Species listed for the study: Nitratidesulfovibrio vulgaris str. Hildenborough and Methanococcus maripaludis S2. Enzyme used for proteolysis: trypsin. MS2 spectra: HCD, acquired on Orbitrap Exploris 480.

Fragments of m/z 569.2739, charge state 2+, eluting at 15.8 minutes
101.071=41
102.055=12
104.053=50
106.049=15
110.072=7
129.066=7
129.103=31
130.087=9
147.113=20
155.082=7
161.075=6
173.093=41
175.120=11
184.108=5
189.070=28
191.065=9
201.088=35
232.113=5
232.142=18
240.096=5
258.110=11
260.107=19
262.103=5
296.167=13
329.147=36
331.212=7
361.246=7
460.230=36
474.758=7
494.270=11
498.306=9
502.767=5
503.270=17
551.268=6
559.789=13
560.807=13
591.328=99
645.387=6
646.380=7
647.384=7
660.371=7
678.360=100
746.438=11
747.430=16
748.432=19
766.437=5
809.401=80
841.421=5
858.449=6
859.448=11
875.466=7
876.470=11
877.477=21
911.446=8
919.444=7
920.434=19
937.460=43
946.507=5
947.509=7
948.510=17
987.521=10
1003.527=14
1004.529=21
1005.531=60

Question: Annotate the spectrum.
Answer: immonium Q 101.071; immonium E 102.055; immonium M 104.053; a2 173.093; y1 175.120; b2 201.088; y2 232.142; int(EQ) 258.110; y5(2+) 296.167; b3 329.147; y3 331.212; y8-H2O(2+) 460.230; y4 494.270; y5 591.328; y6 678.360; y7 809.401; y8-H2O 919.444; y8-NH3 920.434; y8 937.460

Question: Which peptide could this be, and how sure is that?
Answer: AEQMSPYVGR (confident, 99%)
Probable co-eluting peptide: MGAETFHTLK (2+), giving y1 147.113; b2 189.070; b3 260.107; y3 361.246; y4 498.306; y7 875.466; y8 946.507; y9 1003.527